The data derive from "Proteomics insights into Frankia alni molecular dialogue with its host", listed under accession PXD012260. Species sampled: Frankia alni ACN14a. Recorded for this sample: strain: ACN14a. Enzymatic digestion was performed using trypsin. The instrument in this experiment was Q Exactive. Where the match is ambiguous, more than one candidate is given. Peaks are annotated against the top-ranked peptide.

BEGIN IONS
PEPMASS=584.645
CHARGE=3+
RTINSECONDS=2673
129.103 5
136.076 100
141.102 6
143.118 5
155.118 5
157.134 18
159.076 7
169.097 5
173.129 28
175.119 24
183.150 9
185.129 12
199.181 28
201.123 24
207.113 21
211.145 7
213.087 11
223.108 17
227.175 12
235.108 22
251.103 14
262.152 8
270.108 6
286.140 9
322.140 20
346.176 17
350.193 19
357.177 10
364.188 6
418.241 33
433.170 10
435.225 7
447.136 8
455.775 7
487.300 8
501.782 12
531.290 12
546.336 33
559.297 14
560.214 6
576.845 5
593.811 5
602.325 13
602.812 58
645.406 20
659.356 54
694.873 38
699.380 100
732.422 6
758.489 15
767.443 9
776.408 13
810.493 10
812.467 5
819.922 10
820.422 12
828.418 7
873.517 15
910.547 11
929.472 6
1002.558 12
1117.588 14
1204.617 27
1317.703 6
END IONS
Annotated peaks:
| m/z | ion |
|---|---|
| 175.119 | y1 +R |
| 262.152 | y2 +S |
| 418.241 | y4 +GV |
| 546.336 | y5 +K |
| 645.406 | y6 +V |
| 758.489 | y7 +L |
| 873.517 | y8 +D |
| 1002.558 | y9 +E |
| 501.782 | y9++ |
| 1117.588 | y10 +D |
| 559.297 | y10++ |
| 1204.617 | y11 +S |
| 602.812 | y11++ |
| 1317.703 | y12 +L |
| 659.356 | y12++ |
| 694.873 | y13++ +A |
| 776.408 | y14++ +Y |
| 819.922 | y15++ +S |
| 201.123 | b2 +LS |
| 364.188 | b3 +Y |
| 435.225 | b4 +A |
| 593.811 | y11-H2O++ |
| 346.176 | b3-H2O |
| 173.129 | a2 |
| 157.134 | int(AL-CO) |
| 185.129 | int(AL) |
| 207.113 | int(YA-CO) |
| 223.108 | int(SY-CO) |
| 235.108 | int(YA) |
| 251.103 | int(SY) |
| 322.140 | int(SYA) |
| 447.136 | int(SDED) |
| 136.076 | immonium Y |
| 820.422 | y15++ isotope |
Peptide: LSYALSDEDLVKGVSR (0.99)
Modifications: none
Calculated monoisotopic mass: 1750.9101 Da
Intensity explained: 67%
Bonds covered: 14 of 15
From protein: Aminotransferase (aspC, Q0RRT8)
Protein's organism: Frankia alni
Neutral mass: 1750.913 Da